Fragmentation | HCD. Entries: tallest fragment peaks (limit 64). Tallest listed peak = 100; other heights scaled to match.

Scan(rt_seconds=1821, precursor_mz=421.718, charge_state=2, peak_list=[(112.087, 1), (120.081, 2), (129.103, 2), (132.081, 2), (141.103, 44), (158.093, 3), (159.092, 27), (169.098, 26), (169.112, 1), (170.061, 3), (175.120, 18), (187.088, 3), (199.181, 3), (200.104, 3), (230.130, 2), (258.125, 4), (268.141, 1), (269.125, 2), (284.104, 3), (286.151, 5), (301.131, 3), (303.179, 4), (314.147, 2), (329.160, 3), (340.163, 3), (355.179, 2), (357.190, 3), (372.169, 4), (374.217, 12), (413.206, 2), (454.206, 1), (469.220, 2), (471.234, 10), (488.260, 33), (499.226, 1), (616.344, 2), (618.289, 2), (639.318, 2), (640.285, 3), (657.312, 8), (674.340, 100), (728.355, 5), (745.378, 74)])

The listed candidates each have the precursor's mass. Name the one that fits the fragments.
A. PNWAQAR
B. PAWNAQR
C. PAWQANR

B fits best. Series b and y, matched ions: 4 for A, 9 for B and 6 for C.

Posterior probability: 99%
Assignments: {"imm. R-NH3": 112.09, "a2": 141.10, "y1-NH3": 158.09, "imm. W": 159.09, "b2": 169.10, "y1": 175.12, "internal-AQ": 200.10, "internal-AW-CO": 230.13, "internal-AW": 258.13, "y2-NH3": 286.15, "internal-WN": 301.13, "y2": 303.18, "internal-NAQ": 314.15, "y5-NH3^2+": 329.16, "b3": 355.18, "y3-NH3": 357.19, "internal-AWN": 372.17, "y3": 374.22, "precursor-NH3^2+": 413.21, "b4": 469.22, "y4-NH3": 471.23, "y4": 488.26, "y5-NH3": 657.31, "y5": 674.34, "y6-NH3": 728.36, "y6": 745.38}